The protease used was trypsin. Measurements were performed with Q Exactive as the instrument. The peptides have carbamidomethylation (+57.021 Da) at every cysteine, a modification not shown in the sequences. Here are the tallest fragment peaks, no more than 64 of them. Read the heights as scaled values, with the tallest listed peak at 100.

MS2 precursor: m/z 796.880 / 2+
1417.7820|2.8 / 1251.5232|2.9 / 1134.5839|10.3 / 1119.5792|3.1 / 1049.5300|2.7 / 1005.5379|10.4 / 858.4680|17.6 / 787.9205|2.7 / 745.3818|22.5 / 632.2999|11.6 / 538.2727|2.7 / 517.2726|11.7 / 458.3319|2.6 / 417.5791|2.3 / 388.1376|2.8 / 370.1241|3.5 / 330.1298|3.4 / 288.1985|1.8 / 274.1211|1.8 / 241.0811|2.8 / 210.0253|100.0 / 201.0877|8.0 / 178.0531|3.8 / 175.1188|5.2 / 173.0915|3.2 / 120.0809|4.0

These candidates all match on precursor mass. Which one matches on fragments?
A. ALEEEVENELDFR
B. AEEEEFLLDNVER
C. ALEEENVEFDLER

The answer is B. Tally of matched b and y ions: 1 for A, 9 for B and 1 for C.

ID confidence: 99%
Peaks accounted for:
m/z 175.12: y1 +R
m/z 517.27: y4 +NVE
m/z 632.30: y5 +D
m/z 745.38: y6 +L
m/z 858.47: y7 +L
m/z 1005.54: y8 +F
m/z 1134.58: y9 +E
m/z 201.09: b2 +AE
m/z 330.13: b3 +E
m/z 173.09: a2
m/z 370.12: int(EEE-H2O)
m/z 388.14: int(EEE)
m/z 120.08: imm F